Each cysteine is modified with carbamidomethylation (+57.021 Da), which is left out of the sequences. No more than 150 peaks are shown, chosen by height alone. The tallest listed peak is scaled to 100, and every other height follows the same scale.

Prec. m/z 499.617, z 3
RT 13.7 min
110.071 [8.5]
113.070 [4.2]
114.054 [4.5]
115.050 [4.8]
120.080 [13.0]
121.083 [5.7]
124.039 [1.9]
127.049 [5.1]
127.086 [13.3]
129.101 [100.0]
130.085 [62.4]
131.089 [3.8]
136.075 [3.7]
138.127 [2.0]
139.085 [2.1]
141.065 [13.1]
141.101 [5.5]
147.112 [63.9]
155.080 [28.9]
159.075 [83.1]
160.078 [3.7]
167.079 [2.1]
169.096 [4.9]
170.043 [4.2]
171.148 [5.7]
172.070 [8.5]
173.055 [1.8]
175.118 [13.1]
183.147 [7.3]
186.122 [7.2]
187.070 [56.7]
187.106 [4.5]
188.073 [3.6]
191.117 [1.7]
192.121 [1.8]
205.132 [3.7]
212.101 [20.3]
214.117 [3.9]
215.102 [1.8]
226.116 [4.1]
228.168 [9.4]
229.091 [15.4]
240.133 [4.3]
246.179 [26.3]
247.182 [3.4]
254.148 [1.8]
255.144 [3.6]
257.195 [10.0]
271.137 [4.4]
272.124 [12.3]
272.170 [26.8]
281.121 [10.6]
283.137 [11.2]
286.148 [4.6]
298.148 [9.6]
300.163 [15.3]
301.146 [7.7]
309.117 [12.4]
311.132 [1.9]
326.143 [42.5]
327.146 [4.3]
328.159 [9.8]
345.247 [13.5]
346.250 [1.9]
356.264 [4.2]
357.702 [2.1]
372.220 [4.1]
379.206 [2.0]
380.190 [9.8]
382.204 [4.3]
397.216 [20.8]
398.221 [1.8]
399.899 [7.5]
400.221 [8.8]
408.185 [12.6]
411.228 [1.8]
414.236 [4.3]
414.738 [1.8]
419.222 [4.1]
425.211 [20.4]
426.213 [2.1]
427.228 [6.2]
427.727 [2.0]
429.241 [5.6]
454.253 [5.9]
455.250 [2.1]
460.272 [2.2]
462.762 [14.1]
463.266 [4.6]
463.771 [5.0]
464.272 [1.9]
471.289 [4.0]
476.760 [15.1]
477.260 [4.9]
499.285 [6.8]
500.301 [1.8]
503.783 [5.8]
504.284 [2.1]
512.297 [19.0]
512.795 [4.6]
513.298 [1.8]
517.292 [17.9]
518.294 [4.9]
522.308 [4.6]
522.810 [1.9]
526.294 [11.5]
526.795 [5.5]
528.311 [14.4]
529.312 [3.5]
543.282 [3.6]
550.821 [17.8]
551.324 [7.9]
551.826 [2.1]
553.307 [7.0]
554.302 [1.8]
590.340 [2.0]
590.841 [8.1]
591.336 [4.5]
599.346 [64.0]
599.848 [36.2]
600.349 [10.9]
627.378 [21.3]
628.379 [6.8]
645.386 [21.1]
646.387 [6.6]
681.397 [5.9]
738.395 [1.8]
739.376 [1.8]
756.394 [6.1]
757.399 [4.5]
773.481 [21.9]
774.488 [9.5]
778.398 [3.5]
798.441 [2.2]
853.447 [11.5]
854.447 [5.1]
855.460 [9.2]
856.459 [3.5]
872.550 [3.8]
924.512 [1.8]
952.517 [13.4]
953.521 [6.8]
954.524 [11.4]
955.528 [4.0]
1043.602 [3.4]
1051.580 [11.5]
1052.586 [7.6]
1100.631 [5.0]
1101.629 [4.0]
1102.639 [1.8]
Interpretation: DAIPGGNVKKGDVVK
Confidence: 99%
Modified residues: none; Calculated monoisotopic mass: 1495.8358 Da; Explained intensity: 57%; Cleavages seen: 12 of 14; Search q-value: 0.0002; From protein: Large ribosomal subunit protein uL14 (rplN, Q9L0D0); Position in protein: 45-59; Species: Streptomyces coelicolor; Residues whose order the peaks leave open: D1-A2, G6-N7
Assignments: 129.101 y1-H2O, 130.085 y1-NH3, 131.089 y1-NH3 isotope, 147.112 y1, 159.075 a2, 160.078 a2 isotope, 187.070 b2, 188.073 b2 isotope, 212.101 int. PGG, 228.168 y2-H2O, 229.091 int. GGN, 246.179 y2, 247.182 y2 isotope, 271.137 int. GNV, 272.124 int. GDV, 301.146 int. KGD, 326.143 int. PGGN, 327.146 int. PGGN isotope, 328.159 int. GGNV, 345.247 y3, 346.250 y3 isotope, 356.264 int. VKK, 399.899 y12^3+, 425.211 int. PGGNV, 426.213 int. PGGNV isotope, 429.241 int. KKGD, 460.272 y4, 517.292 y5, 518.294 y5 isotope, 522.308 y10^2+, 522.810 y10^2+ isotope, 550.821 y11^2+, 551.324 y11^2+ isotope, 551.826 y11^2+ 2nd isotope, 553.307 int. PGGNVK, 590.340 y12-H2O^2+, 599.346 y12^2+, 599.848 y12^2+ isotope, 600.349 y12^2+ 2nd isotope, 627.378 y6-H2O, 628.379 y6-H2O isotope, 645.386 y6, 646.387 y6 isotope, 773.481 y7, 774.488 y7 isotope, 872.550 y8, 1043.602 y10, 1100.631 y11, 1101.629 y11 isotope, 1102.639 y11 2nd isotope

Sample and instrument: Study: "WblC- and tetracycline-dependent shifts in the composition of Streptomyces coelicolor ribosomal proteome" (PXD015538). Species: Streptomyces coelicolor A3(2). Recorded for this sample: strain: A3(2); material: 70S ribosome fraction; genotype: wild type; treatment: untreated. For digestion, trypsin was used. Acquired on Q Exactive with HCD.